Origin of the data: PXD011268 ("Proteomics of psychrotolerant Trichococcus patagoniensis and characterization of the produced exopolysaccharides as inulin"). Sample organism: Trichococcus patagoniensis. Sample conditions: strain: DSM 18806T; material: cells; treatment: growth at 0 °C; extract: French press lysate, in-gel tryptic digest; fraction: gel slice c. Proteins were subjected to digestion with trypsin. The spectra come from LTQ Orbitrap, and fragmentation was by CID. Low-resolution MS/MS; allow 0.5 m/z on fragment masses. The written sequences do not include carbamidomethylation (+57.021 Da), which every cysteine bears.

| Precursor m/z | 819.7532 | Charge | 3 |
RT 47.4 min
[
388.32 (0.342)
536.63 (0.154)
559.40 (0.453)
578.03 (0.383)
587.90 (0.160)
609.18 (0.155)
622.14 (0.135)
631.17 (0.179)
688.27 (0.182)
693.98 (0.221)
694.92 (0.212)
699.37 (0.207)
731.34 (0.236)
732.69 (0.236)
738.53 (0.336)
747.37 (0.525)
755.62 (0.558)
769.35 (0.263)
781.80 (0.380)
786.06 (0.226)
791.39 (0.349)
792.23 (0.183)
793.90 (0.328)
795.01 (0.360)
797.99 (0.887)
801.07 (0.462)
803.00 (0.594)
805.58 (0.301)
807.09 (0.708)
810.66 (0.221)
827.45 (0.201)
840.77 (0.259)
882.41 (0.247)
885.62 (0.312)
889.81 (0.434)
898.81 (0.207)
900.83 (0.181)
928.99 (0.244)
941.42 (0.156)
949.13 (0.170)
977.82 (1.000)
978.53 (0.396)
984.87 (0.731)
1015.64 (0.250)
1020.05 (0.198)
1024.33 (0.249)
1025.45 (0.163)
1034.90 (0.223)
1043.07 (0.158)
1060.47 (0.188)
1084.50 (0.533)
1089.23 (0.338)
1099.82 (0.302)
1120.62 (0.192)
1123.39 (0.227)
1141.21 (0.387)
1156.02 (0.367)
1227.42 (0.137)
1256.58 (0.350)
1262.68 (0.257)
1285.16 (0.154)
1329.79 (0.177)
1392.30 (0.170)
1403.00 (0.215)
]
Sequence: M[+15.9949]KTYQLMATAASGIEAITGNELK
ID confidence: 55%
Other candidates: MKTYQLM[+15.9949]ATAASGIEAITGNELK [25%]; another sequence or form [20%]
The site of the modification is ambiguous.
Source protein: Putative N6-adenine-specific DNA methylase (C8U37_10954, A0A2T5IKE1)
Position in protein: 1-23
Neutral mass: 2456.238 Da
Labelled peaks for the leading candidate: {"781.80": "b6", "807.09": "b15^2", "1099.82": "b21^2", "1156.02": "y22^2 or b10"}